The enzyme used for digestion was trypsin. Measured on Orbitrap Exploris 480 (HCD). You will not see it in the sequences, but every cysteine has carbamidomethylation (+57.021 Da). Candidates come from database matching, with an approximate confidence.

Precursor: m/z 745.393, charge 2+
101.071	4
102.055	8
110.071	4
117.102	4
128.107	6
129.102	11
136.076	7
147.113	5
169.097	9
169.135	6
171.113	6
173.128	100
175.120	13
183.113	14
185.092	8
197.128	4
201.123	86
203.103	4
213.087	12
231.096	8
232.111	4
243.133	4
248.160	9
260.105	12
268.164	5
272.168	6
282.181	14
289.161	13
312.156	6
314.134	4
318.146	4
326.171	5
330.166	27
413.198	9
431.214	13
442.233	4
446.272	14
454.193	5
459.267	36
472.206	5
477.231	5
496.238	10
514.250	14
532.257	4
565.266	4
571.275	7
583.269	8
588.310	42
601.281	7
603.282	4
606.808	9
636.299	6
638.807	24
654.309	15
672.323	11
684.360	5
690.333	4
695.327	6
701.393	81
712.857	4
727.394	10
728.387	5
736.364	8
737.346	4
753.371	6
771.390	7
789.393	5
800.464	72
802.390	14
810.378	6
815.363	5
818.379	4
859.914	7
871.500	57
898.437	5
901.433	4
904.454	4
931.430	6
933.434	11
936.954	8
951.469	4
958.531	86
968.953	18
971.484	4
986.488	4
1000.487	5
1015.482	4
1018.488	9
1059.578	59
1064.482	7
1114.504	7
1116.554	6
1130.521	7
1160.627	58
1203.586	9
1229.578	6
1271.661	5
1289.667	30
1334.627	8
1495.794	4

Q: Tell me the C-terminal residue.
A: Arginine (R)

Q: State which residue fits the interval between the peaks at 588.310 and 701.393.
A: It works out to 113.083, which fits leucine or isoleucine (L/I) (residue mass 113.084).

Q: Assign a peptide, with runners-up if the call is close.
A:
  SLETTSAVIEGINR: 99%

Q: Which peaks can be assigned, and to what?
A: 102.055 (imm E), 171.113 (internal AV), 173.128 (a2), 175.120 (y1), 183.113 (b2-H2O), 185.092 (internal TT-H2O), 201.123 (b2), 203.103 (internal TT), 213.087 (internal ET-H2O), 231.096 (internal ET), 243.133 (internal LE), 289.161 (y2), 312.156 (b3-H2O), 330.166 (b3), 413.198 (b4-H2O), 431.214 (b4), 459.267 (y4), 514.250 (b5-H2O), 532.257 (b5), 588.310 (y5), 601.281 (b6-H2O), 672.323 (b7-H2O), 684.360 (y6-NH3), 690.333 (b7), 701.393 (y6), 771.390 (b8-H2O), 789.393 (b8), 800.464 (y7), 871.500 (y8), 958.531 (y9), 1059.578 (y10), 1160.627 (y11), 1271.661 (y12-H2O), 1289.667 (y12)
Probable second peptide in the scan: VTVAM[+15.9949]VDAVMSGKEPEVNDTK [z=3] - 147.113 (y1), 248.160 (y2), 477.231 (y4), 802.390 (y7), 931.430 (y8), 1116.554 (y10), 1203.586 (y11), 1334.627 (y12)